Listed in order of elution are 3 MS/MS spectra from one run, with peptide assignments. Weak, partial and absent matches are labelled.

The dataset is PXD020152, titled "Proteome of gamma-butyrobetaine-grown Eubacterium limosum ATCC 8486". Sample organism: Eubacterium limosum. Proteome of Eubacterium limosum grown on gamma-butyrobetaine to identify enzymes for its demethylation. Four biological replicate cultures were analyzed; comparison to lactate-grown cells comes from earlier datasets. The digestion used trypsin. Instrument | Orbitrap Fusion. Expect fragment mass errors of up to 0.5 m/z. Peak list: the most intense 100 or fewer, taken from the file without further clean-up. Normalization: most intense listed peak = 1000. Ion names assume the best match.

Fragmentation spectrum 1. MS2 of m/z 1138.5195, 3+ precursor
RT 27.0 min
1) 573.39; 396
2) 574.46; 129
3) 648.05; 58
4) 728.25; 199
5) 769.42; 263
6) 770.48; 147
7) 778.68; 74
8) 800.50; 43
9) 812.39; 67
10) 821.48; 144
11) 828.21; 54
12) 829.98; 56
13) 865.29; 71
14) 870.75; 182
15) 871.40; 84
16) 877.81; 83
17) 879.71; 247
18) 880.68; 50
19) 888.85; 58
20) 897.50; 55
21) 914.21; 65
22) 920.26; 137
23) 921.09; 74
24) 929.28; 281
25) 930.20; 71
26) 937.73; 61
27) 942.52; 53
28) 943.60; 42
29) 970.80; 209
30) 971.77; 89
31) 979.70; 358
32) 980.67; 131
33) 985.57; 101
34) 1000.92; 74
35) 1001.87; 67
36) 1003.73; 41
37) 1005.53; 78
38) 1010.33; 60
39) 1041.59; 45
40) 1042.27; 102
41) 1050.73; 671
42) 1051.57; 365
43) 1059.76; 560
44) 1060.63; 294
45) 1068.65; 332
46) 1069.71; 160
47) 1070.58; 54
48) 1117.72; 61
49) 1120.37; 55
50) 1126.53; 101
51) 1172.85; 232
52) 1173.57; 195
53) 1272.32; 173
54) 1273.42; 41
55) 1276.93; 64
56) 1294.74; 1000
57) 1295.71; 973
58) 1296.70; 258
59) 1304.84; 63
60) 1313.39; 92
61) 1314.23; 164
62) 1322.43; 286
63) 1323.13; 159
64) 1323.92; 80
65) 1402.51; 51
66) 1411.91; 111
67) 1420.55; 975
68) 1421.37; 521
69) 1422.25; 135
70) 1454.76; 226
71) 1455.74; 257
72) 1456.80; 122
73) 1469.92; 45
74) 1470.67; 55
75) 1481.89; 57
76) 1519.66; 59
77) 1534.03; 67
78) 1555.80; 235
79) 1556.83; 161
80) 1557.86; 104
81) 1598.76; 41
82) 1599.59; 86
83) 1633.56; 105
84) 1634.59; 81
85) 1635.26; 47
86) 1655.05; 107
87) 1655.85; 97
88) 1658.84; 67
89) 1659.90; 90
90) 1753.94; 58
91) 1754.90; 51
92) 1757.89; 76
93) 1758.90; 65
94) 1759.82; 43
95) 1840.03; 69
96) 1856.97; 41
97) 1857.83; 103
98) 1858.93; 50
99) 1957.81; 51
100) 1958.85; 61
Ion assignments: 573.39 = y5, 769.42 = y7, 1068.65 = y10, 1294.74 = y12, 648.05 = y12²⁺, 1454.76 = y13, 1555.80 = y14, 828.21 = y15²⁺, 1753.94 = y16, 877.81 = y16²⁺, 1042.27 = y19²⁺, 1469.92 = y26²⁺, 800.50 = b7, 1658.84 = b14, 829.98 = b14²⁺, 1757.89 = b15, 879.71 = b15²⁺, 1856.97 = b16, 929.28 = b16²⁺, 1957.81 = b17, 979.70 = b17²⁺, 1059.76 = b18²⁺, 1172.85 = b20²⁺, 1322.43 = b23²⁺, 1420.55 = b25²⁺, 1050.73 = b18-H2O²⁺, 1313.39 = b23-H2O²⁺, 1633.56 = b29²⁺ or y29-NH3²⁺, 574.46 = y5 iso1, 770.48 = y7 iso1, 1069.71 = y10 iso1, 1295.71 = y12 iso1, 1455.74 = y13 iso1, 1556.83 = y14 iso1, 1754.90 = y16 iso1, 1758.90 = b15 iso1, 1958.85 = b17 iso1
Interpretation: EQSEPDNRDEEESIVVTC(+57.02)PEPTTPVPEEAK at M+2
Confidence: moderate
Could also be: EQSEPDN(+0.98)RDEEESIVVTC(+57.02)PEPTTPVPEEAK at M+1 [very low]; EQ(+0.98)SEPDNRDEEESIVVTC(+57.02)PEPTTPVPEEAK at M+1 [very low]
The extra dalton could be deamidation or an isotope peak.
Species: Eubacterium limosum; Neutral mass: 3412.537 Da (M+2 peak)

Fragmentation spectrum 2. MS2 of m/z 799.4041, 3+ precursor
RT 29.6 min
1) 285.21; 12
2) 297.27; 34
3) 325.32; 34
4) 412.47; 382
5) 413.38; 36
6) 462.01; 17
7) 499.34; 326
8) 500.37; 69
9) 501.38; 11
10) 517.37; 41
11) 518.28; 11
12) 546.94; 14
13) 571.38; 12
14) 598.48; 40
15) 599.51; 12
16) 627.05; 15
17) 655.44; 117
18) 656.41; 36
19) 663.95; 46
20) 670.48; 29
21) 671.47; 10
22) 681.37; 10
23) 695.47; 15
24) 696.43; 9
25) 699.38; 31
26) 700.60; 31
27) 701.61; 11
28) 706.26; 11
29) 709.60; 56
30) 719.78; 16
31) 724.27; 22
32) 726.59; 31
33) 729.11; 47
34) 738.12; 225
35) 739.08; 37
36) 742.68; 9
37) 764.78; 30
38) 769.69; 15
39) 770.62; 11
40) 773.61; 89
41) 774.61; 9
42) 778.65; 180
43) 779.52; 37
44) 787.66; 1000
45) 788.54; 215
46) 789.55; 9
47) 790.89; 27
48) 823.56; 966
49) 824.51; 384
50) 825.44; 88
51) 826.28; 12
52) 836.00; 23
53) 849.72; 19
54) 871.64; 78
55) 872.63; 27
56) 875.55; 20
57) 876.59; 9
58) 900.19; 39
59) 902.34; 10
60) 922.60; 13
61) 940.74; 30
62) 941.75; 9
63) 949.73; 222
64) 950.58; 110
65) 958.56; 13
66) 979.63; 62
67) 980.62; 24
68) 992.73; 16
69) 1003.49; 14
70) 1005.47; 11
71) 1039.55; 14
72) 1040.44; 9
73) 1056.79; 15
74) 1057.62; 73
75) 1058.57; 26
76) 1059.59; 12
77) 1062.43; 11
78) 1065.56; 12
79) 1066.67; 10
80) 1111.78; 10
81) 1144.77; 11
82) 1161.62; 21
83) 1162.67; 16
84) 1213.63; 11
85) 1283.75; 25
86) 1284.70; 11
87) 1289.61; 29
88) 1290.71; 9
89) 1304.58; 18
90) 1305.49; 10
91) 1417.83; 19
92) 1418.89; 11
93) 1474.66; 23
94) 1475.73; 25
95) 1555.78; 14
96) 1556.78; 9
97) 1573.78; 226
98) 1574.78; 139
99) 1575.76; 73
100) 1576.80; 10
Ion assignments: 499.34 = y5, 598.48 = y6, 655.44 = y7, 726.59 = y8, 823.56 = y9, 412.47 = y9²⁺, 979.63 = y11, 670.48 = y14²⁺, 699.38 = b8, 1057.62 = b12, 1474.66 = b16, 738.12 = b16²⁺, 1573.78 = b17, 787.66 = b17²⁺, 836.00 = b18²⁺, 900.19 = b20²⁺, 949.73 = b21²⁺, 778.65 = b17-H2O²⁺, 500.37 = y5 iso1, 599.51 = y6 iso1, 656.41 = y7 iso1, 824.51 = y9 iso1, 980.62 = y11 iso1, 1058.57 = b12 iso1, 1475.73 = b16 iso1, 1574.78 = b17 iso1
Interpretation: GAGVQGTQN(+0.98)GSVSC(+57.02)IGVPAGVPGGIR
Confidence: high
Error: -0.4 ppm; Species: Eubacterium limosum; Neutral mass: 2395.190 Da

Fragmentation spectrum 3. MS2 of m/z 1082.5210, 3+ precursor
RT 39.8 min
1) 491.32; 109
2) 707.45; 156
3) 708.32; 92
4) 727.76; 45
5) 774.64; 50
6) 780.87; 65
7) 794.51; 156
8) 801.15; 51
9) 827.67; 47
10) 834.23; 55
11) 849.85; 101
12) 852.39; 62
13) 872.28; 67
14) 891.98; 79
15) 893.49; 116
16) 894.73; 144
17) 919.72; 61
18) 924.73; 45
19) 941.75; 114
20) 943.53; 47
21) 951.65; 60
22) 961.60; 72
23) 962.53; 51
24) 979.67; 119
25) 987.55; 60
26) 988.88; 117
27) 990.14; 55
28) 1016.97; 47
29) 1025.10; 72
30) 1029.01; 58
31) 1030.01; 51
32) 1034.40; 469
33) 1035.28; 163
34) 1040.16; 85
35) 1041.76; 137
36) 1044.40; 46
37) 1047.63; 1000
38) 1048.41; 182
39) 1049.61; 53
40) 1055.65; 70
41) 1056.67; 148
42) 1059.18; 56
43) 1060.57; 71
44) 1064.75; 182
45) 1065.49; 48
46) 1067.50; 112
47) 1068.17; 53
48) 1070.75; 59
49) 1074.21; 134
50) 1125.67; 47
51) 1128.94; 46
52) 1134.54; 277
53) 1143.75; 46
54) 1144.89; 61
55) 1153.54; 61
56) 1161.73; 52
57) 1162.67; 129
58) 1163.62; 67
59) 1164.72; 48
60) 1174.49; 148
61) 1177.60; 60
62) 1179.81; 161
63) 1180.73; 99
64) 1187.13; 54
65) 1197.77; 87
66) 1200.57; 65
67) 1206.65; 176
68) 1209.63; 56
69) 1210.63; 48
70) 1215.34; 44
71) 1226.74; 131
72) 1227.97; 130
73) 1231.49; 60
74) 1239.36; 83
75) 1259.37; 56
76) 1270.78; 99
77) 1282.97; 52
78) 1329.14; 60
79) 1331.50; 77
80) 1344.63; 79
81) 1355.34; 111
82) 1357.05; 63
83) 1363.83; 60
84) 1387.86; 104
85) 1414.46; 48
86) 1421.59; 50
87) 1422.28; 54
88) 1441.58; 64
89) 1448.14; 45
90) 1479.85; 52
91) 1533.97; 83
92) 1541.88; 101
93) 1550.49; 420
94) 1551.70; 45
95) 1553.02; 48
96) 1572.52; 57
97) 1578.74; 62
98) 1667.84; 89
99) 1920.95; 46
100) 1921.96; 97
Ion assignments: 491.32 = y5, 707.45 = y7, 794.51 = y8, 893.49 = y9, 1553.02 = y15, 1667.84 = y16, 919.72 = y18²⁺, 1034.40 = y20²⁺, 1134.54 = y22²⁺, 1387.86 = y26²⁺, 979.67 = b9, 1179.81 = b11, 1578.74 = b15, 1226.74 = b23²⁺, 1550.49 = b30²⁺, 1060.57 = y11-H2O, 961.60 = b9-H2O, 1161.73 = b11-H2O, 1162.67 = b11-NH3, 708.32 = y7 iso1, 1163.62 = b11-NH3 iso1, 1180.73 = b11 iso1
Interpretation: SISAIDNFMSINN(+0.98)AVDVDLFGQVSSESSGIK
Confidence: low
Could also be: SISAIDNFMSIN(+0.98)NAVDVDLFGQVSSESSGIK [very low]; SISAIDN(+0.98)FMSINNAVDVDLFGQVSSESSGIK [very low]
The fragments leave the site open.
Neutral mass: 3244.541 Da